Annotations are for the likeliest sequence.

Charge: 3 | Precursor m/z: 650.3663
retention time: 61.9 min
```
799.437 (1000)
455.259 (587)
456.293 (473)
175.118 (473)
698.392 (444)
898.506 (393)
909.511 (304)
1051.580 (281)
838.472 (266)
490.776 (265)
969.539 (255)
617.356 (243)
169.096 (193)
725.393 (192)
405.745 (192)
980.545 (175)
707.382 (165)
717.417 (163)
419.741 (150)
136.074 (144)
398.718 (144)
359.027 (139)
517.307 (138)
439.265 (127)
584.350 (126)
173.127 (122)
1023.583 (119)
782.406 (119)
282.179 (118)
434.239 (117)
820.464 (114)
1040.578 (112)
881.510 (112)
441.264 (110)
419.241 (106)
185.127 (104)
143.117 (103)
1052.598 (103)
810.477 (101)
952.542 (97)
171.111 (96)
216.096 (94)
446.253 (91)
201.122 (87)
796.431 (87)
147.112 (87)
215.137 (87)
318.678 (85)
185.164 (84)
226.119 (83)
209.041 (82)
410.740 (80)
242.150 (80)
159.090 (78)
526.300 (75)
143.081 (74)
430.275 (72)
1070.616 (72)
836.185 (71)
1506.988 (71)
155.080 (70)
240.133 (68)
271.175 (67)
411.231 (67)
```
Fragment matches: y1 +R 175.118, y4 +PAI 456.293, y5 +Q 584.350, y6 +N 698.392, y7 +T 799.437, y8 +V 898.506, y9 +A 969.539, y10 +A 1040.578, b7 725.393, b8 +L 838.472, b8 2+ 419.741, b9 +A 909.511, b9 2+ 455.259, b10 +A 980.545, b10 2+ 490.776, b11 +A 1051.580, b11 2+ 526.300, y2-NH3 271.175, y4-NH3 439.265, y7-NH3 782.406, b6-H2O 2+ 318.678, b7-H2O 707.382, b8-H2O 820.464, b8-H2O 2+ 410.740, b8-NH3 2+ 411.231, b9-H2O 2+ 446.253, b13-H2O 2+ 617.356, a8 810.477, a11 1023.583, int(AA) 143.081, int(PA) 169.096, int(VT-CO) 173.127, int(AL) 185.127, int(VT) 201.122, int(TN) 216.096, int(QP) 226.119, int(IPA) 282.179
Possible identities:
1) ETGRIPALAAAVTNQPAIR, probability 99%
Modified residues: none
Chemical formula: C84H145N27O26
Theoretical neutral mass: 1948.0854 Da
Cleavages seen: 10 of 18
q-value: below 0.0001
From protein: Daunorubicin/doxorubicin resistance ATP-binding protein DrrA (drrA, A0A0K2G7I3)
Location: 239-257
Protein's organism: Nitrospira moscoviensis
Neutral mass: 1948.077 Da
Order not shown by the fragments: E1-A7, P16-I18
Likely also present: GLAELHVSAAHPGEQGASAVSLSGVVR (4+), giving b2 171.111, b3 242.150, y4 430.275, y5 517.307, y7 717.417

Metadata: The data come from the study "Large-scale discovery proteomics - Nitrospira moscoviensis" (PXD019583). Biological source: Nitrospira moscoviensis. Recorded for this sample: run type: fraction series; strain: M-1; genome: NZ_CP011801.1; material: cells; medium: NOB mineral salts medium with nitrite; setting: membrane bioreactor, steady state; extract: soluble protein fraction, high pH reversed-phase fractionated; fraction: high pH fraction 6. Digestion was done with trypsin. These spectra were measured on Q Exactive.